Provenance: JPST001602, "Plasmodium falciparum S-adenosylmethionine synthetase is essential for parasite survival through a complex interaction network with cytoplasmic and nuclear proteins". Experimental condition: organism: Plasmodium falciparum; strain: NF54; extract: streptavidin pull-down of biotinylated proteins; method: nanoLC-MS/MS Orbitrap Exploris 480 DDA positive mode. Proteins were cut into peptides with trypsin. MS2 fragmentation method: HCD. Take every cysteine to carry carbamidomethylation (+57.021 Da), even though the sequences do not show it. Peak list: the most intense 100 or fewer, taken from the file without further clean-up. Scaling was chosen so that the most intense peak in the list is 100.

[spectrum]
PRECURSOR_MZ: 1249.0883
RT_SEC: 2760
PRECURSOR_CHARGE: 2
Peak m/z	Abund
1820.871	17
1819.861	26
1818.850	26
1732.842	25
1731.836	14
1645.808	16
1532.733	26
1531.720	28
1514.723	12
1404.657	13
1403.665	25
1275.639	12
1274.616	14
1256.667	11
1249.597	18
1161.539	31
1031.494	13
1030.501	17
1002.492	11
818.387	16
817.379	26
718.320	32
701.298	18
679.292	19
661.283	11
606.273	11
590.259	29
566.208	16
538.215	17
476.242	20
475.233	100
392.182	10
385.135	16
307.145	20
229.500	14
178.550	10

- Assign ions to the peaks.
  - y(2), 307.145
- y(4), 475.233
- y(5), 590.259
- y(6), 718.320
- y(7), 817.379
- y(9), 1030.501
- y(10), 1161.539
- y(11), 1274.616
- y(12), 1403.665
- y(13), 1531.720
- y(15), 1731.836
- b(5), 566.208
- b(6), 679.292
- y(6)-NH3, 701.298
- b(4)-H2O, 385.135
- b(6)-H2O, 661.283
- a(5), 538.215
- internal DYL, 392.182
- y(7) 13C, 818.387
- y(12) 13C, 1404.657
- y(13) 13C, 1532.733
- y(15) 13C, 1732.842

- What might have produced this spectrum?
  SAEDYLSSIQEIMNVVQDPACK
Assignment confidence: 0.99

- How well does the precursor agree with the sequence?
  That is an error of +4.3 ppm, since the calculated m/z is 1249.0829.